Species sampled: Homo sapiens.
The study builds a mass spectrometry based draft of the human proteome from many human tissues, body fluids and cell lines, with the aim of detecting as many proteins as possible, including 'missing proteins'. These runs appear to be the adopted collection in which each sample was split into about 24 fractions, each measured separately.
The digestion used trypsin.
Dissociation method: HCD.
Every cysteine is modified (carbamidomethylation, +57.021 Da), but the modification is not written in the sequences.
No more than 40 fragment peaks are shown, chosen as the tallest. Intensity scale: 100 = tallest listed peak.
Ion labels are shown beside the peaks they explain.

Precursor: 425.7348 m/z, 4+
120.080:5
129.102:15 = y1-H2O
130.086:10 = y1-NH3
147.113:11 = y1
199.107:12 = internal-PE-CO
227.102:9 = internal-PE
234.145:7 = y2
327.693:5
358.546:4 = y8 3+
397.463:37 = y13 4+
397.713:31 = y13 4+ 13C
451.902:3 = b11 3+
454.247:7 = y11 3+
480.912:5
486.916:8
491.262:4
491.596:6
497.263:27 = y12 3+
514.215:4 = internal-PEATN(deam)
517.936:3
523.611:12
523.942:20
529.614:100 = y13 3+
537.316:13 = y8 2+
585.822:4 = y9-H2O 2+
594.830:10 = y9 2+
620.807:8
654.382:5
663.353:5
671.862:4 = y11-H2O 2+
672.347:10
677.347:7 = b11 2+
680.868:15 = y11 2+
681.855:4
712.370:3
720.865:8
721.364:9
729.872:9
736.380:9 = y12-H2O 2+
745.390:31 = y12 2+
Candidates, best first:
1. IPEATN(deam)RRVWELSK | confident, 99%
Mods: deamidation on N6
Molecular formula: C75H122N22O23
Theoretical neutral mass: 1698.9053 Da
From protein: Antithrombin-III (SERPINC1, P01008)
Order not shown by the fragments: A4-T5, R7-E11